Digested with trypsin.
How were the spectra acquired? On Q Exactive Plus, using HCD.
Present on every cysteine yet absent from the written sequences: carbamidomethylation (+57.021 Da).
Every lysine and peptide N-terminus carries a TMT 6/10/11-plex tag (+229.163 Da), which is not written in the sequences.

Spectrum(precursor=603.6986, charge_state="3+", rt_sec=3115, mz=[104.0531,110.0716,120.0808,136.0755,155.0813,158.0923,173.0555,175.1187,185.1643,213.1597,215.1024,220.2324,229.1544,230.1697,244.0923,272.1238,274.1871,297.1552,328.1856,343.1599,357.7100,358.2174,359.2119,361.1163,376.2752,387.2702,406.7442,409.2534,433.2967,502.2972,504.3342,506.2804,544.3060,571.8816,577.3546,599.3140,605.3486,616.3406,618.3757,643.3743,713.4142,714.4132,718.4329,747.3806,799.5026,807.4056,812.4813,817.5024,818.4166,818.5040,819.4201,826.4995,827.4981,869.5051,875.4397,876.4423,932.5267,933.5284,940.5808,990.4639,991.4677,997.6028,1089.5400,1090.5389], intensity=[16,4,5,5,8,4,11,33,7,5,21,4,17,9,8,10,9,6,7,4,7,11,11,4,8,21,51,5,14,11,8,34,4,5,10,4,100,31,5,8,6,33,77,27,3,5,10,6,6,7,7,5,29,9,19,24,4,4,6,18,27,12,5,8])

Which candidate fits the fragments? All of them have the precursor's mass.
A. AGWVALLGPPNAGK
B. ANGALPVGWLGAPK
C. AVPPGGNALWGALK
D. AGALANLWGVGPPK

(A)

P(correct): 99%
Identified fragments: cleaved tag at 230.1697, y5++ at 358.2174, y1 at 376.2752, y6++ at 406.7442, y2 at 433.2967, y3 at 504.3342, b3 at 544.3060, y4 at 618.3757, b4 at 643.3743, b5 at 714.4132, a6 at 799.5026, y6 at 812.4813, b6 at 827.4981, y7 at 869.5051, b7 at 940.5808, b8 at 997.6028